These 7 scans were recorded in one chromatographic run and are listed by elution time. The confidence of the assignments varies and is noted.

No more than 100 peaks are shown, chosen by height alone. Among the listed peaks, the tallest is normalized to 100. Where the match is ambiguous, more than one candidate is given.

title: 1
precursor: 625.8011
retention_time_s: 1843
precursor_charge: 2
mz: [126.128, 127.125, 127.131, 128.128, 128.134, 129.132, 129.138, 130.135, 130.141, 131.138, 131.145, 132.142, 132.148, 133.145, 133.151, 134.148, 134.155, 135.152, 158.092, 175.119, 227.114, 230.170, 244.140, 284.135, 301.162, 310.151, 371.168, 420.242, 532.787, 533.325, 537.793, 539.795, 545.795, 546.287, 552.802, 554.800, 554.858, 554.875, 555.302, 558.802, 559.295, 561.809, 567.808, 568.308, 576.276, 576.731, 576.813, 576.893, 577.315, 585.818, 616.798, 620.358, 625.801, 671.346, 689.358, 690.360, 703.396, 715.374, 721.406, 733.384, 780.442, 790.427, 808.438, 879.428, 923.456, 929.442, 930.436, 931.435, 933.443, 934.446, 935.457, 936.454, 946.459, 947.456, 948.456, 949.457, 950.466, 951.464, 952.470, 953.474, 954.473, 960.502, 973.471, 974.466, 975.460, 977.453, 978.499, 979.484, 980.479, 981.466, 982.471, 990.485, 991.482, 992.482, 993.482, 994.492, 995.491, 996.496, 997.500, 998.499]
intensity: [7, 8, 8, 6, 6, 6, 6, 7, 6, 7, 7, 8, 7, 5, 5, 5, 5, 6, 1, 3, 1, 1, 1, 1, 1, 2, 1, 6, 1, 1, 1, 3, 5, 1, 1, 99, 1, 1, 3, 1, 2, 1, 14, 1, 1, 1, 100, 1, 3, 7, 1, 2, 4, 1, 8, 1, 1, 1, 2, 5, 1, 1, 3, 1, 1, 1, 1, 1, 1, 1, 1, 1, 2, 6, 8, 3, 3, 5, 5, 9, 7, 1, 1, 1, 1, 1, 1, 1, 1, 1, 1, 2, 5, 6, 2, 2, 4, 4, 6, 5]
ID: (+304.21)-DLSTSTS(+79.97)R
Assignment confidence: 70%
Alternatives: (+304.21)-DLSTST(+79.97)SR (prob. 25%); (+304.21)-DLSTS(+79.97)TSR (prob. 5%)
The peaks do not settle the modification site.
Measured neutral mass: 1249.588 Da
Assigned peaks (top candidate): 175.119: y1 +R, 420.242: b1 +(+304.21)-D, 533.325: b2 +L, 620.358: b3 +S, 721.406: b4 +T, 808.438: b5 +S, 158.092: y1-NH3, 244.140: y2-H3PO4, 733.384: y7-H3PO4, 703.396: b4-H2O, 790.427: b5-H2O, 978.499: b7-H3PO4, 780.442: a5, 576.813: parent-H3PO4(2+), 616.798: parent-H2O(2+), 625.801: parent(2+), 126.128: tag reporter, 127.125: tag reporter, 127.131: tag reporter, 128.128: tag reporter, 128.134: tag reporter, 129.132: tag reporter, 129.138: tag reporter, 130.135: tag reporter, 130.141: tag reporter, 131.138: tag reporter, 131.145: tag reporter, 132.142: tag reporter, 132.148: tag reporter, 133.145: tag reporter, 133.151: tag reporter, 134.148: tag reporter, 134.155: tag reporter, 135.152: tag reporter, 577.315: parent-H3PO4(2+) M+1

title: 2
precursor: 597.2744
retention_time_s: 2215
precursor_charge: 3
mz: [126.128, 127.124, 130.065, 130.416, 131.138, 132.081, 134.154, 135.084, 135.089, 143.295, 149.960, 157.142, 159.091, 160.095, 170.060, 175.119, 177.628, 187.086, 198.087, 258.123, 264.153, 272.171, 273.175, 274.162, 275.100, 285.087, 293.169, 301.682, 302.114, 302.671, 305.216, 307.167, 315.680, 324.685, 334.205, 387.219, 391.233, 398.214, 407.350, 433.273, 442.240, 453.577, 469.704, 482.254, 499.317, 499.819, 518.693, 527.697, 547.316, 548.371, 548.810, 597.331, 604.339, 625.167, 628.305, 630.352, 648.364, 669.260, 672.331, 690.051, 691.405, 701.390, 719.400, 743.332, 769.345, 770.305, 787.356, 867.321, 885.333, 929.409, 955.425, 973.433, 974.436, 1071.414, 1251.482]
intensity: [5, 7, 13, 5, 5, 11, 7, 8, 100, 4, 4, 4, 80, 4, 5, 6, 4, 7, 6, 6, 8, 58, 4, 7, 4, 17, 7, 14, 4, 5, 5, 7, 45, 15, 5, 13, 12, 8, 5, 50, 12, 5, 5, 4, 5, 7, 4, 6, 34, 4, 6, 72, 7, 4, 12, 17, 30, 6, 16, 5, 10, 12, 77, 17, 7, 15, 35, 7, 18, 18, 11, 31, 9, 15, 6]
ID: (+304.21)-QNTAWDTETS(+79.97)PR
Assignment confidence: 90%
Alternatives: (+304.21)-QNTAWDTET(+79.97)SPR (prob. 5%)
The peaks do not settle the modification site.
Measured neutral mass: 1788.801 Da
Assigned peaks (top candidate): 175.119: y1 +R, 272.171: y2 +P, 669.260: y5 +ETS(+79.97), 770.305: y6 +T, 885.333: y7 +D, 1071.414: y8 +W, 433.273: b1 +(+304.21)-Q, 547.316: b2 +N, 648.364: b3 +T, 719.400: b4 +A, 442.240: y4-H3PO4, 672.331: y6-H3PO4, 787.356: y7-H3PO4, 867.321: y7-H2O, 973.433: y8-H3PO4, 527.697: y8-NH3(2+), 630.352: b3-H2O, 701.390: b4-H2O, 691.405: a4, 258.123: AW internal, 302.114: WD internal, 159.091: immonium W, 305.216: tag ion, 126.128: tag reporter, 127.124: tag reporter, 131.138: tag reporter, 134.154: tag reporter, 160.095: immonium W M+1, 273.175: y2 M+1, 974.436: y8-H3PO4 M+1

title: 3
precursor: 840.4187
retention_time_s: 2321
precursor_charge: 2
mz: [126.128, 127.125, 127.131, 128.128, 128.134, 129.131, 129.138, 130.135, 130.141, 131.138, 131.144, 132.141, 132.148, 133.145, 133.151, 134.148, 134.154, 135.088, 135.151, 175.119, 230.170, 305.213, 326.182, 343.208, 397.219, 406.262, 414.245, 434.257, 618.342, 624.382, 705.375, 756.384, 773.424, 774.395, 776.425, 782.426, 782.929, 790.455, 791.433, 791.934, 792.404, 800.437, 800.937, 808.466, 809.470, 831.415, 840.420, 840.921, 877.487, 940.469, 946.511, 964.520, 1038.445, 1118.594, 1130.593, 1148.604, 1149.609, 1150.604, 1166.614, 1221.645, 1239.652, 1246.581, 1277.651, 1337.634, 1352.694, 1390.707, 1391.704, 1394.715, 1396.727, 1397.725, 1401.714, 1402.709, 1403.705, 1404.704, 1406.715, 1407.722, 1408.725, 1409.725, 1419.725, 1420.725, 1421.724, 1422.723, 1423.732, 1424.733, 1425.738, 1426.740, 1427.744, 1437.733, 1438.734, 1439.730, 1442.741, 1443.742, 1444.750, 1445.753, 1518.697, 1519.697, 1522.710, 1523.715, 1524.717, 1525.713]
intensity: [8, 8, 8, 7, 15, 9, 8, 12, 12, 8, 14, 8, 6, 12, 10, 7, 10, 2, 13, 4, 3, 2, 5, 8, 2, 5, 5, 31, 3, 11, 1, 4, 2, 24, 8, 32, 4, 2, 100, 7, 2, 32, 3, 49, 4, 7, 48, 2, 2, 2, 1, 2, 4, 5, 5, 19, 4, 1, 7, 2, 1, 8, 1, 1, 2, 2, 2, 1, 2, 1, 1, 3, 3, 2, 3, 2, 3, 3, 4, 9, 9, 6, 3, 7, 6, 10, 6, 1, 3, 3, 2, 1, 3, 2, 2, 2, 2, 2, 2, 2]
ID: (+304.21)-EPSSS(+79.97)PSPLAPAR
Assignment confidence: 98%
Alternatives: none close
Measured neutral mass: 1678.823 Da
Assigned peaks: 175.119: y1 +R, 343.208: y3 +PA, 414.245: y4 +A, 624.382: y6 +PL, 808.466: y8 +PS, 1246.581: y12, 434.257: b1 +(+304.21)-E, 618.342: b3 +PS, 705.375: b4 +S, 1337.634: b10, 326.182: y3-NH3, 397.219: y4-NH3, 790.455: y8-H2O, 877.487: y9-H3PO4, 964.520: y10-H3PO4, 1148.604: y12-H3PO4, 774.395: b5-H3PO4, 1038.445: b7-H2O, 1239.652: b10-H3PO4, 406.262: a1, 791.433: parent-H3PO4(2+), 831.415: parent-H2O(2+), 840.420: parent(2+), 305.213: tag ion, 126.128: tag reporter, 127.125: tag reporter, 127.131: tag reporter, 128.128: tag reporter, 128.134: tag reporter, 129.131: tag reporter, 129.138: tag reporter, 130.135: tag reporter, 130.141: tag reporter, 131.138: tag reporter, 131.144: tag reporter, 132.141: tag reporter, 132.148: tag reporter, 133.145: tag reporter, 133.151: tag reporter, 134.148: tag reporter, 134.154: tag reporter, 135.151: tag reporter, 791.934: parent-H3PO4(2+) M+1, 809.470: y8 M+1, 840.921: parent(2+) M+1, 1149.609: y12-H3PO4 M+1, 1150.604: y12-H3PO4 M+2

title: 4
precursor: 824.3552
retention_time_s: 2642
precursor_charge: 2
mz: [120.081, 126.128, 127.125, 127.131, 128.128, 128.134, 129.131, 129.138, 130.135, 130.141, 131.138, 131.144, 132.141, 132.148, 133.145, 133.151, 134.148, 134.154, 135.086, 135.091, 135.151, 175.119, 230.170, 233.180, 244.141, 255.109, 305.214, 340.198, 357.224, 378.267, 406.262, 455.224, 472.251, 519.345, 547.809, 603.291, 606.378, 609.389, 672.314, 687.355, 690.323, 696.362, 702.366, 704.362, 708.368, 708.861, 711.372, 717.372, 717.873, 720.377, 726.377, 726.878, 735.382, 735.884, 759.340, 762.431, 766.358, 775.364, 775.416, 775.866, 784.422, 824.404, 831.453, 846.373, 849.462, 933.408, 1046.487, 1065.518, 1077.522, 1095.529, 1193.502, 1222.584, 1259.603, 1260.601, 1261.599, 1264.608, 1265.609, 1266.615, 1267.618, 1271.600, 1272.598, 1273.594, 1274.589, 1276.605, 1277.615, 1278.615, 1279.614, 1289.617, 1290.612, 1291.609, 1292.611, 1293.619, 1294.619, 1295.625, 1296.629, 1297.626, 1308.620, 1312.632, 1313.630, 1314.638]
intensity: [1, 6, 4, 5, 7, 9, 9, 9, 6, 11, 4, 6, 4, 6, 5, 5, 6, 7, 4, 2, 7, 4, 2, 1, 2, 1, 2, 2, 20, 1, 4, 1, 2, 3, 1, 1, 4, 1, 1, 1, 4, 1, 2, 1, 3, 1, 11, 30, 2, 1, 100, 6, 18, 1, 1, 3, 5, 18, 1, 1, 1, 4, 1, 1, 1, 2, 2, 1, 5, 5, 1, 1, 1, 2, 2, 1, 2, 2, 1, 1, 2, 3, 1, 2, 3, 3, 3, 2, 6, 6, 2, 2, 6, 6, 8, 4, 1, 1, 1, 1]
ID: (+304.21)-TLSSS(+79.97)SMDLS(+79.97)R
Assignment confidence: 50%
Alternatives: (+304.21)-TLSS(+79.97)SSMDLS(+79.97)R (prob. 50%)
The peaks do not settle the modification site.
Measured neutral mass: 1646.696 Da
Assigned peaks (top candidate): 175.119: y1 +R, 406.262: b1 +(+304.21)-T, 519.345: b2 +L, 606.378: b3 +S, 1193.502: b8, 244.141: y2-H3PO4, 357.224: y3-H3PO4, 472.251: y4-H3PO4, 603.291: y5-H3PO4, 690.323: y6-H3PO4, 762.431: b5-H3PO4, 849.462: b6-H3PO4, 1095.529: b8-H3PO4, 378.267: a1, 775.364: parent-H3PO4(2+), 305.214: tag ion, 126.128: tag reporter, 127.125: tag reporter, 127.131: tag reporter, 128.128: tag reporter, 128.134: tag reporter, 129.131: tag reporter, 129.138: tag reporter, 130.135: tag reporter, 130.141: tag reporter, 131.138: tag reporter, 131.144: tag reporter, 132.141: tag reporter, 132.148: tag reporter, 133.145: tag reporter, 133.151: tag reporter, 134.148: tag reporter, 134.154: tag reporter, 135.151: tag reporter, 775.866: parent-H3PO4(2+) M+1

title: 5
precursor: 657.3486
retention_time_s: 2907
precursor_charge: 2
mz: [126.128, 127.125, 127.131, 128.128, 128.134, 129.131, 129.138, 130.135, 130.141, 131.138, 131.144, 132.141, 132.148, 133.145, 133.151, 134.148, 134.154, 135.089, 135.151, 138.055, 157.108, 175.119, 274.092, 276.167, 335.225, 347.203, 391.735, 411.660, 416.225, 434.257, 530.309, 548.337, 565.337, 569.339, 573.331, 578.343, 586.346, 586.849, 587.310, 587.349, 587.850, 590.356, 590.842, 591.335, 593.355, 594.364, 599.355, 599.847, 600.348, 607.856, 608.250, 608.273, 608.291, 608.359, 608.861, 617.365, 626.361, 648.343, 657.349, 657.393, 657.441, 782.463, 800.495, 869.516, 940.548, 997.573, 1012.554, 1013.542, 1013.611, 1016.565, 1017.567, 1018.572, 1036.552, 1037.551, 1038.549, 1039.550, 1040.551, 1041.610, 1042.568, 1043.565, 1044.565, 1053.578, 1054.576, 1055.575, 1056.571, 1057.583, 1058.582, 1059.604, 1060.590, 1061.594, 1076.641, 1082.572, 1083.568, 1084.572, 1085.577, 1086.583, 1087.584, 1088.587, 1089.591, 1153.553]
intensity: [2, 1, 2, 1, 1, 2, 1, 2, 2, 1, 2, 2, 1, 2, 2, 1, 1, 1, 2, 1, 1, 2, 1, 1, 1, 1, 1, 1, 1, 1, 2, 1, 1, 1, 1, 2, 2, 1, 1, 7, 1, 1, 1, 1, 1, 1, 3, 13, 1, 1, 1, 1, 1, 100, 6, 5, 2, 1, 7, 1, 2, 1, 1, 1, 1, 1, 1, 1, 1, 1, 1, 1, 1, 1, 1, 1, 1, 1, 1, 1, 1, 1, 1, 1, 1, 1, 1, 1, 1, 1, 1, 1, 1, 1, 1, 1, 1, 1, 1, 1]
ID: (+304.21)-ERPLS(+79.97)ATR
Assignment confidence: 60%
Alternatives: (+304.21)-ERPLSAT(+79.97)R (prob. 25%)
The peaks do not settle the modification site.
Measured neutral mass: 1312.683 Da
Assigned peaks (top candidate): 175.119: y1 +R, 276.167: y2 +T, 347.203: y3 +A, 434.257: b1 +(+304.21)-E, 590.356: b2 +R, 800.495: b4 +PL, 157.108: y1-H2O, 416.225: y4-H3PO4, 626.361: y6-H3PO4, 782.463: y7-H3PO4, 391.735: y7-H3PO4(2+), 573.331: b2-NH3, 869.516: b5-H3PO4, 940.548: b6-H3PO4, 1041.610: b7-H3PO4, 608.359: parent-H3PO4(2+), 648.343: parent-H2O(2+), 657.349: parent(2+), 126.128: tag reporter, 127.125: tag reporter, 127.131: tag reporter, 128.128: tag reporter, 128.134: tag reporter, 129.131: tag reporter, 129.138: tag reporter, 130.135: tag reporter, 130.141: tag reporter, 131.138: tag reporter, 131.144: tag reporter, 132.141: tag reporter, 132.148: tag reporter, 133.145: tag reporter, 133.151: tag reporter, 134.148: tag reporter, 134.154: tag reporter, 135.151: tag reporter, 608.861: parent-H3PO4(2+) M+1

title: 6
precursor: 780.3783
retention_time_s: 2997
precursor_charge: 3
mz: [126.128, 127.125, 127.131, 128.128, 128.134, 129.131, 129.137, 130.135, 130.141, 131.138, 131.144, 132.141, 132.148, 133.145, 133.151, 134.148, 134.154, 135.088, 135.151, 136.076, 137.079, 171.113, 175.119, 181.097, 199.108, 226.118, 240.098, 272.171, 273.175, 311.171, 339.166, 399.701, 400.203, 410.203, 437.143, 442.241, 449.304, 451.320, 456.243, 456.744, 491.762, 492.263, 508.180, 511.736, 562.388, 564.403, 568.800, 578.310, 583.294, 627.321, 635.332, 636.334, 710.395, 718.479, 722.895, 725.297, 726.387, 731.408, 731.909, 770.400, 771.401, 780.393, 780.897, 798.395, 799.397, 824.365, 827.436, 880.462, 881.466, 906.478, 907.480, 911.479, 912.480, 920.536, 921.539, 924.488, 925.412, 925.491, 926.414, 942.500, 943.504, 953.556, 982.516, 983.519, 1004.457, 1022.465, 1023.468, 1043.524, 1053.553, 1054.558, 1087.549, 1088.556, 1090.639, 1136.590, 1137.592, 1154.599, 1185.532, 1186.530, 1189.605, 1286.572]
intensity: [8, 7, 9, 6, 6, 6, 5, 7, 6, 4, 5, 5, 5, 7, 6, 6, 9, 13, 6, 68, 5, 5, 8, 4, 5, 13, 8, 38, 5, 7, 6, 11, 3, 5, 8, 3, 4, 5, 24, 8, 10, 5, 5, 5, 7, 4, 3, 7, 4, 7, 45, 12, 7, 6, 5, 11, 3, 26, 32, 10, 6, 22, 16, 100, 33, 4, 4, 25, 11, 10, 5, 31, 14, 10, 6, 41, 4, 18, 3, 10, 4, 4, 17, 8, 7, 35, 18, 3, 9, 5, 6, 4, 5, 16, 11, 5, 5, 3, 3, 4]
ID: (+304.21)-GSEGYLAATYPTVGQTS(+79.97)PR
Assignment confidence: 95%
Alternatives: none close
Measured neutral mass: 2338.113 Da
Assigned peaks: 175.119: y1 +R, 272.171: y2 +P, 725.297: y6, 824.365: y7 +V, 925.412: y8 +T, 1022.465: y9 +P, 511.736: y9(2+), 1185.532: y10 +Y, 1286.572: y11 +T, 578.310: b3 +(+304.21)-GSE, 635.332: b4 +G, 798.395: b5 +Y, 911.479: b6 +L, 982.516: b7 +A, 1053.553: b8 +A, 1154.599: b9 +T, 442.241: y4-H3PO4, 627.321: y6-H3PO4, 726.387: y7-H3PO4, 827.436: y8-H3PO4, 924.488: y9-H3PO4, 1004.457: y9-H2O, 1087.549: y10-H3PO4, 1136.590: b9-H2O, 770.400: a5, 171.113: PT-CO internal, 181.097: PT-H2O internal, 199.108: PT internal, 136.076: immonium Y, 126.128: tag reporter, 127.125: tag reporter, 127.131: tag reporter, 128.128: tag reporter, 128.134: tag reporter, 129.131: tag reporter, 129.137: tag reporter, 130.135: tag reporter, 130.141: tag reporter, 131.138: tag reporter, 131.144: tag reporter, 132.141: tag reporter, 132.148: tag reporter, 133.145: tag reporter, 133.151: tag reporter, 134.148: tag reporter, 134.154: tag reporter, 135.151: tag reporter, 137.079: immonium Y M+1, 273.175: y2 M+1, 636.334: b4 M+1, 771.401: a5 M+1, 799.397: b5 M+1, 912.480: b6 M+1, 925.491: y9-H3PO4 M+1, 926.414: y8 M+1, 983.519: b7 M+1, 1023.468: y9 M+1, 1054.558: b8 M+1, 1088.556: y10-H3PO4 M+1, 1137.592: b9-H2O M+1, 1186.530: y10 M+1

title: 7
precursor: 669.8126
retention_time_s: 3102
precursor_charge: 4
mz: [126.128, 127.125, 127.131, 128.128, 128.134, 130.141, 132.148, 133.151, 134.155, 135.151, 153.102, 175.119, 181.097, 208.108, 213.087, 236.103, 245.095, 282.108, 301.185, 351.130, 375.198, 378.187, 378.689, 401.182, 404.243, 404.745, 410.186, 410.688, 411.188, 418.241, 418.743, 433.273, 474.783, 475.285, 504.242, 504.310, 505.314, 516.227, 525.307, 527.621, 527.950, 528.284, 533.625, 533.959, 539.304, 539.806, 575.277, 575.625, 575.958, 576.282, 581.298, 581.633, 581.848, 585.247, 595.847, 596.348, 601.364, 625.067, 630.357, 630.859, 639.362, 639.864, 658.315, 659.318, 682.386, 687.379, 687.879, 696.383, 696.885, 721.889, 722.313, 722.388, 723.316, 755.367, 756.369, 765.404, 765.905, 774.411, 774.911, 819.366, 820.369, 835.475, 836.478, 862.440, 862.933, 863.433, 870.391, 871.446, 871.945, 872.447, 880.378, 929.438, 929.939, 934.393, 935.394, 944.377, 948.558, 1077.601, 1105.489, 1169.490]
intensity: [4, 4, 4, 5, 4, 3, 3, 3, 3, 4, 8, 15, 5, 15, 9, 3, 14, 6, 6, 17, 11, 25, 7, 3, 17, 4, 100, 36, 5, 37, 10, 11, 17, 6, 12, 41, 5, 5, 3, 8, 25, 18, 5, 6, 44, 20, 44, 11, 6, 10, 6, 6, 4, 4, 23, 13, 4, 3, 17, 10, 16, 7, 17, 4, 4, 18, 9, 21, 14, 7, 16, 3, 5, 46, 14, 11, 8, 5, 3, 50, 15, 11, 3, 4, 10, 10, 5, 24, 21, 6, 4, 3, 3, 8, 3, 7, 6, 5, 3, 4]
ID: (+304.21)-QAPPHIELSNS(+79.97)SPDPM(+15.99)AEAER
Assignment confidence: 45%
Alternatives: (+304.21)-QAPPHIELSNSS(+79.97)PDPM(+15.99)AEAER (prob. 35%); (+304.21)-QAPPHIELS(+79.97)NSSPDPM(+15.99)AEAER (prob. 15%)
The peaks do not settle the modification site.
Measured neutral mass: 2675.221 Da
Assigned peaks (top candidate): 175.119: y1 +R, 375.198: y3 +AE, 504.242: y4 +E, 575.277: y5 +A, 722.313: y6 +M(+15.99), 819.366: y7 +P, 410.186: y7(2+), 934.393: y8 +D, 516.227: y9(2+) +P, 433.273: b1 +(+304.21)-Q, 504.310: b2 +A, 601.364: b3 +P, 835.475: b5 +PH, 418.241: b5(2+), 948.558: b6 +I, 474.783: b6(2+), 1077.601: b7 +E, 539.304: b7(2+), 595.847: b8(2+) +L, 639.362: b9(2+) +S, 696.383: b10(2+) +N, 929.438: b14(2+), 658.315: y6-CH4SO, 755.367: y7-CH4SO, 378.187: y7-CH4SO(2+), 401.182: y7-H2O(2+), 870.391: y8-CH4SO, 630.357: b9-H2O(2+), 687.379: b10-H2O(2+), 774.411: b12-H3PO4(2+), 213.087: PD internal, 245.095: PM(+15.99) internal, 126.128: tag reporter, 127.125: tag reporter, 127.131: tag reporter, 128.128: tag reporter, 128.134: tag reporter, 130.141: tag reporter, 132.148: tag reporter, 133.151: tag reporter, 134.155: tag reporter, 135.151: tag reporter, 378.689: y7-CH4SO(2+) M+1, 410.688: y7(2+) M+1, 411.188: y7(2+) M+2, 418.743: b5(2+) M+1, 475.285: b6(2+) M+1, 505.314: b2 M+1, 539.806: b7(2+) M+1, 576.282: y5 M+1, 596.348: b8(2+) M+1, 630.859: b9-H2O(2+) M+1, 639.864: b9(2+) M+1, 659.318: y6-CH4SO M+1, 687.879: b10-H2O(2+) M+1, 696.885: b10(2+) M+1, 723.316: y6 M+1, 756.369: y7-CH4SO M+1, 774.911: b12-H3PO4(2+) M+1, 820.369: y7 M+1, 836.478: b5 M+1, 929.939: b14(2+) M+1, 935.394: y8 M+1

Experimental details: The sample was prepared from Homo sapiens. Sample conditions: run type: fraction series; extract: Fe-NTA phosphopeptide enrichment; fraction: 9. The protease here was trypsin. Fragmentation by HCD; spectra measured on Orbitrap Ascend.